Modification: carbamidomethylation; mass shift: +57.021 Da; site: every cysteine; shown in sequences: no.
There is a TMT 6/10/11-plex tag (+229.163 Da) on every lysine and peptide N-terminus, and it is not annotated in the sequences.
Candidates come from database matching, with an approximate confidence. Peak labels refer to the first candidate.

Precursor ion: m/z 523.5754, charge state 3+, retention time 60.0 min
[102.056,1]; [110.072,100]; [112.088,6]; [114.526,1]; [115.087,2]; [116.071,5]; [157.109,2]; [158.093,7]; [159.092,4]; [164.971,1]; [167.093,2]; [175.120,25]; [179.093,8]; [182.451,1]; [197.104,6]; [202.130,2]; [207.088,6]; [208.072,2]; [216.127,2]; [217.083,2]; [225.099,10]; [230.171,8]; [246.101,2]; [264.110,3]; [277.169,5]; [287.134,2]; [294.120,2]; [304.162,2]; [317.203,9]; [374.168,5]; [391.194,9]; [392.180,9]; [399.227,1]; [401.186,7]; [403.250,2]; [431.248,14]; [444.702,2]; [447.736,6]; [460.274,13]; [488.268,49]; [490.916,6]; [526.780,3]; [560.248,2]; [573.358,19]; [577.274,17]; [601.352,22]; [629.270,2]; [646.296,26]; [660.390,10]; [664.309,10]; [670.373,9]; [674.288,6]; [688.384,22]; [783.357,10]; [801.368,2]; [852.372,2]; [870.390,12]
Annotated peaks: imm(E) = 102.056; imm(H) = 110.072; imm(R-NH3) = 112.088; y1-H2O+ = 157.109; y1-NH3+ = 158.093; imm(W) = 159.092; y1+ = 175.120; internal SH-CO = 197.104; internal SH-H2O = 207.088; internal SE = 217.083; internal SH = 225.099; tag ion = 230.171; y2-NH3+ = 287.134; y2+ = 304.162; b1+ = 317.203; y3-NH3+ = 374.168; y3+ = 391.194; y6-H3PO4++ = 392.180; a2+ = 403.250; b2+ = 431.248; b7-H3PO4++ = 447.736; a3+ = 460.274; b3+ = 488.268; precursor-H3PO4+++ = 490.916; y4-NH3+ = 560.248; a4+ = 573.358; y4+ = 577.274; b4+ = 601.352; y5-H3PO4+ = 646.296; a5+ = 660.390; b5-H2O+ = 670.373; b5+ = 688.384; y6-H3PO4+ = 783.357; y7-H3PO4+ = 870.390
Ranking: {"SNGLSHS[Phospho]WSER": "80%", "SNGLS[Phospho]HSWSER": "20%"}

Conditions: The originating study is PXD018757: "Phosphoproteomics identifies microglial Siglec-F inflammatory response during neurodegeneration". Derived from Mus musculus. Recorded for this sample: method: TMT labelled, phosphopeptide enrichment, LC-MS/MS. The sample was digested using trypsin. The peptide ions were fragmented by HCD.